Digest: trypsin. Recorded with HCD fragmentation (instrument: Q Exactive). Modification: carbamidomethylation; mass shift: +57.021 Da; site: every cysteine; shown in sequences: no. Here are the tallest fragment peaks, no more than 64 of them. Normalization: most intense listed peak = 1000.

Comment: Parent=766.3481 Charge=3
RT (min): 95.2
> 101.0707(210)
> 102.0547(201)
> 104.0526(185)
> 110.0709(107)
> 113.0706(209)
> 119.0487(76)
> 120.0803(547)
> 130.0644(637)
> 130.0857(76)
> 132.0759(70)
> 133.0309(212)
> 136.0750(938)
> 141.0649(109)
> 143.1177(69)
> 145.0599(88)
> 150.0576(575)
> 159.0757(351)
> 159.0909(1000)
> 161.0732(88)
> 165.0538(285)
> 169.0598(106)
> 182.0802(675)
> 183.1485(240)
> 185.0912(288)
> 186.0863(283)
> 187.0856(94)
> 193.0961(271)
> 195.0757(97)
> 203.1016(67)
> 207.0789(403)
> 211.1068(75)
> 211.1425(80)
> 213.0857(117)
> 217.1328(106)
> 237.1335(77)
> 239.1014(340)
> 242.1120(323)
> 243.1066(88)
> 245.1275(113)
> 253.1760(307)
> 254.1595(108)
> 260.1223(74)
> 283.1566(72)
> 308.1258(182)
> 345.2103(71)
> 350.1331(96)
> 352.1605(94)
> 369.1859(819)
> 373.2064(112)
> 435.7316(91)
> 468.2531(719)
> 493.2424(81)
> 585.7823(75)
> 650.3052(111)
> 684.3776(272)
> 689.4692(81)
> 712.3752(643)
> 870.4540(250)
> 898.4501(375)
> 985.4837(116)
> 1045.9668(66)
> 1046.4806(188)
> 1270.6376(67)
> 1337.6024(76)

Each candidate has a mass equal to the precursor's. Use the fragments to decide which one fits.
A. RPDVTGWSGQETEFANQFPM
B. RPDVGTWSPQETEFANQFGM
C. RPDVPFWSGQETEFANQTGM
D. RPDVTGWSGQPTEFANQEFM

Final answer: C, RPDVPFWSGQETEFANQTGM.

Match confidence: 99%
Ions assigned: 101.0707 (Q immonium), 102.0547 (E immonium), 104.0526 (M immonium), 120.0803 (F immonium), 141.0649 (int TG-H2O), 145.0599 (int SG), 150.0576 (y1+), 159.0757 (int TG), 159.0909 (W immonium), 185.0912 (int PD-CO), 186.0863 (int GQ), 207.0789 (y2+), 213.0857 (int PD), 217.1328 (int PF-CO), 237.1335 (b2-NH3+), 243.1066 (int NQ), 245.1275 (int PF), 254.1595 (b2+), 283.1566 (b5++), 308.1258 (y3+), 352.1605 (b3-NH3+), 369.1859 (b3+), 468.2531 (b4+), 493.2424 (b8++), 585.7823 (b10++), 650.3052 (b11++), 684.3776 (a6+), 712.3752 (b6+), 870.4540 (a7+), 898.4501 (b7+), 985.4837 (b8+), 1045.9668 (b18++)